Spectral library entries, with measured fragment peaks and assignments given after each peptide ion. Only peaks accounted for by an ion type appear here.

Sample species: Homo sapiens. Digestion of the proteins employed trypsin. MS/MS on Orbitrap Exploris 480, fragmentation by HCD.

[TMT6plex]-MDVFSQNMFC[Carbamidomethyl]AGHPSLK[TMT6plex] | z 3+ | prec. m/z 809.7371
110.071 73 Imm-H
120.081 64 Imm-F
133.043 8 Imm-C(cam)
167.093 7 int GH-CO
195.088 6 int GH
216.098 6 int SQ
230.170 50 cleaved tag
376.274 40 y1
396.753 5 y5-H2O++
476.239 16 b2
489.361 9 y2
575.308 15 b3
576.397 10 y3
673.446 100 y4
722.375 25 b4
867.522 7 y6
937.473 14 b6
1051.501 27 b7
1098.571 5 y8
1182.529 9 b8
1329.635 7 b9
Assignment confidence: 0.99

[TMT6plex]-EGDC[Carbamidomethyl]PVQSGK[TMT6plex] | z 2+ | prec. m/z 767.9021
230.170 100 cleaved tag
331.216 15 a1
357.159 8 int C[Carbamidomethyl]PV
359.213 20 b1
376.277 20 y1
433.295 26 y2
520.330 36 y3
531.261 89 b3
648.386 26 y4
691.292 17 b4
844.512 28 y6
859.425 11 a6
887.416 13 b6
1004.544 18 y7
1015.475 8 b7
Assignment confidence: 0.99